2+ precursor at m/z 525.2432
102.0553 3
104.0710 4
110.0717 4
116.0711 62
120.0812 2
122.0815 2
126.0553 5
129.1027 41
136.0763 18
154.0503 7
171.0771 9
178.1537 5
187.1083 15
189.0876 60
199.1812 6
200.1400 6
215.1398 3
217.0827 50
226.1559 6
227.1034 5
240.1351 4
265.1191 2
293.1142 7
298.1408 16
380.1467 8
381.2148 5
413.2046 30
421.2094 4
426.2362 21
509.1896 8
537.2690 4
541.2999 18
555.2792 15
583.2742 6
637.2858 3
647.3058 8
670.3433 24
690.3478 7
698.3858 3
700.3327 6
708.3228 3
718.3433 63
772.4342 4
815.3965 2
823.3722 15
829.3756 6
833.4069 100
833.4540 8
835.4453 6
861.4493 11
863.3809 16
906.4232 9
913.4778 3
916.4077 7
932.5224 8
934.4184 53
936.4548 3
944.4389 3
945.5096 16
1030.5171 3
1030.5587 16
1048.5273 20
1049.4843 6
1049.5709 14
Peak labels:
116.07 → y1 +P
187.11 → y2 +A
413.20 → y4 +PE
541.30 → y5 +K
670.34 → y6 +E
833.41 → y7 +Y
217.08 → b2 +SE
380.15 → b3 +Y
509.19 → b4 +E
637.29 → b5 +K
863.38 → b7 +PE
934.42 → b8 +A
298.14 → y3-18
815.40 → y7-18
944.44 → y8-18
916.41 → b8-18
189.09 → a2
906.42 → a8
1049.48 → precursor
226.16 → KP internal
227.10 → PE internal
265.12 → EY-28 internal
293.11 → EY internal
421.21 → YEK internal
426.24 → KPEA internal
102.06 → E immonium
136.08 → Y immonium
Leading candidate: SEYEKPEAP (almost certain, 99%)
Mods: none; Mass error: +0.5 ppm; Intensity explained: 61%; Source protein: Bifunctional 3'-phosphoadenosine 5'-phosphosulfate synthase 1 (PAPSS1, O43252); Protein positions: 190-198; Neutral mass: 1048.472 Da; Order taken from the database: S1-E2, P6-E7

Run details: Organism: Homo sapiens. Sample details: strain: HCT116; material: colon cancer cells. A protease was not used on the sample before the peptides were measured. The instrument was Orbitrap Fusion Lumos.